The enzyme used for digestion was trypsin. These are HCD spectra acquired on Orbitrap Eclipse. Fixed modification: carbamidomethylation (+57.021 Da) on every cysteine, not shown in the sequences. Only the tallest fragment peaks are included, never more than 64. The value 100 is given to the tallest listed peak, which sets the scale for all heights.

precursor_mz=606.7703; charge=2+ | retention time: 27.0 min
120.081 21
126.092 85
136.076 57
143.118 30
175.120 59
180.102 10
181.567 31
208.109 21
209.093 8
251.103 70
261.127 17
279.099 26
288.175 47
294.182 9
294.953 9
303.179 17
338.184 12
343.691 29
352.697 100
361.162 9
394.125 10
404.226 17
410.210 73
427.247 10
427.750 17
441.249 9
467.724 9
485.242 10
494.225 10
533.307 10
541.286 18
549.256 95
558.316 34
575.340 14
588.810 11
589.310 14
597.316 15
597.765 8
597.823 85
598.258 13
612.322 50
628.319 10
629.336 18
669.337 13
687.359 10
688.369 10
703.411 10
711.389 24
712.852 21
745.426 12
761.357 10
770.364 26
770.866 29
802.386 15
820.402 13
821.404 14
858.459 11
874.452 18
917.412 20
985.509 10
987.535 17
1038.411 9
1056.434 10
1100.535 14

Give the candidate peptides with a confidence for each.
{"DYDDEPFRR": "near certain, 99%"}

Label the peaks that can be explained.
- 352.697: y5 2+
- 549.256: y8 2+
- 410.210: y6 2+
- 251.103: a2
- 175.120: y1
- 136.076: imm Y
- 288.175: y4 2+
- 558.316: y4-NH3
- 343.691: y5-H2O 2+
- 279.099: b2
- 120.081: imm F
- 917.412: y7-NH3
- 802.386: y6-NH3
- 575.340: y4
- 598.258: parent-NH3 2+
- 687.359: y5-NH3
- 394.125: b3
- 467.724: y7 2+
- 1038.411: b8
- 597.765: parent-H2O 2+

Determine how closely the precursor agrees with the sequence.
The calculated m/z is 606.7676, so the error is +4.4 ppm.

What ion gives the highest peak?
m/z 352.697 is y5 2+: the last 5 residues (EPFRR), charge 2+.

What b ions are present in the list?
b2, b3 and b8.